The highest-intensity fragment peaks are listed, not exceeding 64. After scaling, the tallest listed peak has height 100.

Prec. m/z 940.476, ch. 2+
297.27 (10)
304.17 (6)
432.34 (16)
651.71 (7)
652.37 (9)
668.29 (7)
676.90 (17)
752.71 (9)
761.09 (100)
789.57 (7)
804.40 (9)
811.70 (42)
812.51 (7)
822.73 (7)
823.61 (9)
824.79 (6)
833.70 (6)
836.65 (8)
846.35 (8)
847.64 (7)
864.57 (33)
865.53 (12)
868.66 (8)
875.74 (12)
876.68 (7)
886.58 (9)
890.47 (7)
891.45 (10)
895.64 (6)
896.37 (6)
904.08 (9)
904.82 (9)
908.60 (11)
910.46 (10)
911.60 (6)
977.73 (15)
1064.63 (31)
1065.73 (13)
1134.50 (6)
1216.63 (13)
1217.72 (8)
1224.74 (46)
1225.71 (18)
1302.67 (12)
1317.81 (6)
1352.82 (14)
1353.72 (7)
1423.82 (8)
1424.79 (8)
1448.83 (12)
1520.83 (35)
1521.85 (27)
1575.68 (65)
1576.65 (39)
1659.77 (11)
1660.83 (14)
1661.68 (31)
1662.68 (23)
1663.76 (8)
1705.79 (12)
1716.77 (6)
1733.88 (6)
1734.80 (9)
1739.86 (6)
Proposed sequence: [Acetyl]-SETPAQC[Carbamidomethyl]SIK[iTRAQ8plex]QER
How sure: 99%
Alternative assignments: none close
PTMs: acetylation on the N-terminus, carbamidomethylation on C7 and an iTRAQ 8-plex tag on K10
Calculated mass: 1878.9412 Da
Protein match: Transcription factor ETV6 (Etv6, Q3KRD1)
Residues whose order the peaks leave open: S1-E2
Labelled peaks: y2 (304.17); y3 (432.34); y8^2 (676.90); y10^2 (761.09); y11^2 (811.70); y4-NH3 (847.64); y4 (864.57); y4 isotope (865.53); y5 (977.73); y6 (1064.63); y6 isotope (1065.73); y7 (1224.74); y7 isotope (1225.71); y8 (1352.82); y8 isotope (1353.72); y9 (1423.82); y9 isotope (1424.79); b10 (1448.83); y10 (1520.83); y10 isotope (1521.85); b12 (1705.79); y12-NH3 (1733.88)

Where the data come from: Sample species: Rattus rattus. Recorded for this sample: material: INS-1E insulinoma cells; strain: INS-1E. The proteins had been digested by trypsin. Instrument: LTQ Orbitrap Velos, CID. Low-resolution MS/MS; allow 0.5 m/z on fragment masses.